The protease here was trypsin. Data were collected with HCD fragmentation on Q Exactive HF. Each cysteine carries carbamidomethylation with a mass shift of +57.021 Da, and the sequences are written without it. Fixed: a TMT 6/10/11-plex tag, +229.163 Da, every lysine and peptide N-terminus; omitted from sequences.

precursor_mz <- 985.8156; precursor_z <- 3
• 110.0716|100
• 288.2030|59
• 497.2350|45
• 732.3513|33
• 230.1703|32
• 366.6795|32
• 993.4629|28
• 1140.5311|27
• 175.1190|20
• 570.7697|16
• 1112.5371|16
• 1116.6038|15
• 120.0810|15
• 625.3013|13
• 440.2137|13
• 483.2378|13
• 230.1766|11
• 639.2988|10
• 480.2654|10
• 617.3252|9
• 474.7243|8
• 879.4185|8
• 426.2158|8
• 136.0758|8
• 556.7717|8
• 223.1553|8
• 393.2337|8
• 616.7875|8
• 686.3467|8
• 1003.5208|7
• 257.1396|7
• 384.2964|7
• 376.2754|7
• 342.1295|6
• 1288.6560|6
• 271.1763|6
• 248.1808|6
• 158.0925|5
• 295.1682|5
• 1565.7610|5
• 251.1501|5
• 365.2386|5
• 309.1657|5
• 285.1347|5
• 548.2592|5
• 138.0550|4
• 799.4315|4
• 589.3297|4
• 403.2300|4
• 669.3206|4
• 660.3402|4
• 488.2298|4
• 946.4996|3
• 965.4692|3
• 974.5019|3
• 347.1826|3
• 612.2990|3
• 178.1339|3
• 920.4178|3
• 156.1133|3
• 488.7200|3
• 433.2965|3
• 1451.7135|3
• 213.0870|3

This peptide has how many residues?
Its length is 23 residues.

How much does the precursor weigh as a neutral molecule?
By the relation M = (m/z − 1.00728) × 3, M is 2954.425 Da.

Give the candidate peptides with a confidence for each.
YSHDFNFHINYGDLGFLGPEDLR
Confidence: 99%
Close rivals: none

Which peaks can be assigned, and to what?
imm. H (110.0716), imm. F (120.0810), imm. Y (136.0758), y1-NH3 (158.0925), y1 (175.1190), internal-HI-CO (223.1553), tag ion (230.1703), internal-HI (251.1501), internal-FH-CO (257.1396), y2-NH3 (271.1763), internal-FH (285.1347), y2 (288.2030), b3^2 (309.1657), internal-PED (342.1295), a1 (365.2386), b4^2 (366.6795), b1 (393.2337), y3 (403.2300), b5^2 (440.2137), b2 (480.2654), b6-H2O^2 (488.2298), b6-NH3^2 (488.7200), b6^2 (497.2350), b7^2 (570.7697), a3 (589.3297), y5-NH3 (612.2990), b3 (617.3252), b8^2 (639.2988), y6-NH3 (669.3206), y6 (686.3467), b4 (732.3513), y7 (799.4315), b5 (879.4185), b13^2 (920.4178), y8 (946.4996), a6 (965.4692), b6 (993.4629), y9 (1003.5208), y19^2 (1112.5371), y10 (1116.6038), b7 (1140.5311), y12 (1288.6560), y13 (1451.7135), y14 (1565.7610)